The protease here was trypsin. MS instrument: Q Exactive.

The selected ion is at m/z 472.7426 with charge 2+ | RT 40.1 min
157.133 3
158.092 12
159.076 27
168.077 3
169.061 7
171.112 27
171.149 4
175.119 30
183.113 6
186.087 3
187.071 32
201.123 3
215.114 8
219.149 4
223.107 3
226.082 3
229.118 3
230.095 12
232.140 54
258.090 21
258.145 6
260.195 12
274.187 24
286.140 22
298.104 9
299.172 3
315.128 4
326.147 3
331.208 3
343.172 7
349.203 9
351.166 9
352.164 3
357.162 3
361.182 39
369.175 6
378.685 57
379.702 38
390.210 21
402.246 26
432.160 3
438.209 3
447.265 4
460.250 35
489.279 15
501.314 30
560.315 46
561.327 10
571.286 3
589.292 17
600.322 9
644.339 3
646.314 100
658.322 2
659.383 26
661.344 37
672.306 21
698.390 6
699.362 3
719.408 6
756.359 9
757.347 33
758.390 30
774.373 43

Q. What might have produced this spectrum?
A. GIQGEVEGR [99%]

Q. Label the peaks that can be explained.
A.
  158.092 y1-17
  171.112 b2
  175.119 y1
  186.087 int QG
  201.123 int EV-28
  215.114 y2-17
  229.118 int EV
  232.140 y2
  299.172 b3
  315.128 int QGE
  343.172 y3-18
  361.182 y3
  378.685 y7-18^2
  460.250 y4
  571.286 y5-18
  589.292 y5
  646.314 y6
  756.359 y7-18
  757.347 y7-17
  774.373 y7
Probably mixed in: GEVVAVGTGR/2 at m/z 472.76, with b2 187.071, b3 286.140, y4 390.210, y5 489.279, y6 560.315, y7 659.383